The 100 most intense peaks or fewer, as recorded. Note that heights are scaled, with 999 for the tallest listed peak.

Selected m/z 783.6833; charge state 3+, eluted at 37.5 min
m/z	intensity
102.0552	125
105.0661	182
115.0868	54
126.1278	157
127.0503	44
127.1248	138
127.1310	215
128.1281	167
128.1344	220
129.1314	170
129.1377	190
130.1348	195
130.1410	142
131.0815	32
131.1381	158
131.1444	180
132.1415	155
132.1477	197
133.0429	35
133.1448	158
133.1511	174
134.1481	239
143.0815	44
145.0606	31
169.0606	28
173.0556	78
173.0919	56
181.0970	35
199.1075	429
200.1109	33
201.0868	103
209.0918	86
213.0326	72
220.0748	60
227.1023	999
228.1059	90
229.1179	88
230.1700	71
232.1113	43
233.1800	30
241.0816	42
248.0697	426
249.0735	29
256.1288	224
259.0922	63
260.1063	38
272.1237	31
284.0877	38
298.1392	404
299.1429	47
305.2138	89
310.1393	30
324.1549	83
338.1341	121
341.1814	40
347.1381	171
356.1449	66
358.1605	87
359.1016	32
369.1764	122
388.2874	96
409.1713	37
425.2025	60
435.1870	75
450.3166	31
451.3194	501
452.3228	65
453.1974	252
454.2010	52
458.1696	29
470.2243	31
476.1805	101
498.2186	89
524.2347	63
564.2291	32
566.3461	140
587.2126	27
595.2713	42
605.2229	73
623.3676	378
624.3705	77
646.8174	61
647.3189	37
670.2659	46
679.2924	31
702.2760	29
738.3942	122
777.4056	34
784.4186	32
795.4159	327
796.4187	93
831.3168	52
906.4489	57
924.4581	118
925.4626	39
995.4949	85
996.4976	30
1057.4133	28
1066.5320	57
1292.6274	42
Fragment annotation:
y1 +K[TMTpro] 451.3194
y2 +D 566.3461
y3 +G 623.3676
y4 +D 738.3942
y5 +G 795.4159
y6 +E 924.4581
y7 +A 995.4949
y8 +A 1066.5320
y10 +PE 1292.6274
y10++ 646.8174
b2 +SC[Carbamidomethyl] 248.0697
b3 +V 347.1381
b4 +E 476.1805
b5 +E 605.2229
b6 +P 702.2760
b7 +E 831.3168
b9 +PE 1057.4133
y5-H2O 777.4056
y6-H2O 906.4489
b4-H2O 458.1696
b5-H2O 587.2126
a2 220.0748
int. EAA 272.1237
int. PEA 298.1392
int. PEP 324.1549
int. EEP-H2O 338.1341
int. EEP 356.1449
int. VEE 358.1605
int. PEAA 369.1764
int. EPEP 453.1974
int. PEAAE 498.2186
int. PEPEA 524.2347
int. PEPEAA 595.2713
int. PEPEPE 679.2924
immonium E 102.0552
immonium C(cam) 133.0429
intact tag 305.2138
reporter 126.1278
reporter 127.1248
reporter 127.1310
reporter 128.1281
reporter 128.1344
reporter 129.1314
reporter 129.1377
reporter 130.1348
reporter 130.1410
reporter 131.1381
reporter 131.1444
reporter 132.1415
reporter 132.1477
reporter 133.1448
reporter 133.1511
reporter 134.1481
b2 M+1 249.0735
int. PEA M+1 299.1429
y1 M+1 452.3228
int. EPEP M+1 454.2010
y3 M+1 624.3705
y10++ M+1 647.3189
y5 M+1 796.4187
y6 M+1 925.4626
y7 M+1 996.4976
Proposed peptide: SC[Carbamidomethyl]VEEPEPEPEAAEGDGDK[TMTpro] (confident)
Mods: carbamidomethylation on C2 and a TMTpro tag on K19 | Molecular formula: C90[13C]7H150N22[15N]2O41S | Mass error: -0.2 ppm | Intensity explained: 69% | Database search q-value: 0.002 | From protein: Hepatoma-derived growth factor (HDGF, P51858) | Species: Homo sapiens | Precursor neutral mass: 2348.028 Da | Order not shown by the fragments: S1-C2, P8-E9, P10-E11

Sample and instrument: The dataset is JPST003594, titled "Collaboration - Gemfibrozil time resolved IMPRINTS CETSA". This sample is of Homo sapiens origin. Recorded for this sample: strain: PC3; fraction: 7. Digestion: trypsin. Note that the data were acquired on Q Exactive with HCD fragmentation.